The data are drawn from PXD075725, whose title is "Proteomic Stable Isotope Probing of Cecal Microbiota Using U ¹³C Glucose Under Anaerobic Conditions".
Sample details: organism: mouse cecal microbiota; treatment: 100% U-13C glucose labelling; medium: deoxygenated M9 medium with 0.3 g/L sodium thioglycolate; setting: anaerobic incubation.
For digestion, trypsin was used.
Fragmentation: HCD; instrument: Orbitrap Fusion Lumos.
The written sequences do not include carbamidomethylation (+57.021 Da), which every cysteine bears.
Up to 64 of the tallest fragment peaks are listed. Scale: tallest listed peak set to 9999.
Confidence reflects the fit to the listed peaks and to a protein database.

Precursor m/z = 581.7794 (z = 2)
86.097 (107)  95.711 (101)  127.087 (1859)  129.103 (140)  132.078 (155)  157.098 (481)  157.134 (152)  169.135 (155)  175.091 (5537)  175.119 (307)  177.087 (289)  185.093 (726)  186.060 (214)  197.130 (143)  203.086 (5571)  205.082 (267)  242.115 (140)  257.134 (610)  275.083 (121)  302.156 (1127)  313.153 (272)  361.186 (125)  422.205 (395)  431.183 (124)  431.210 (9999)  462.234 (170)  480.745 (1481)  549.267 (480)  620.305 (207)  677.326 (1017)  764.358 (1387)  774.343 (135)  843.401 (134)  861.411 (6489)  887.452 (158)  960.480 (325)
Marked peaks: 175.119 = y1; 361.186 = y3; 462.234 = y4; 549.267 = y5; 620.305 = y6; 677.326 = y7; 764.358 = y8; 861.411 = y9; 431.210 = y9(2+); 960.480 = y10; 480.745 = y10(2+); 203.086 = b2; 302.156 = b3; 843.401 = y9-H2O; 422.205 = y9-H2O(2+); 175.091 = a2; 157.098 = int PS-CO; 169.135 = int VP-CO; 185.093 = int PS; 197.130 = int VP; 242.115 = int PSG; 313.153 = int PSGA
Sequence: AMVPSGASTGER, probability 99%
Chemical formula: C46H79N15O18S | Theoretical neutral mass: 1161.5448 Da | Matched intensity: 89% | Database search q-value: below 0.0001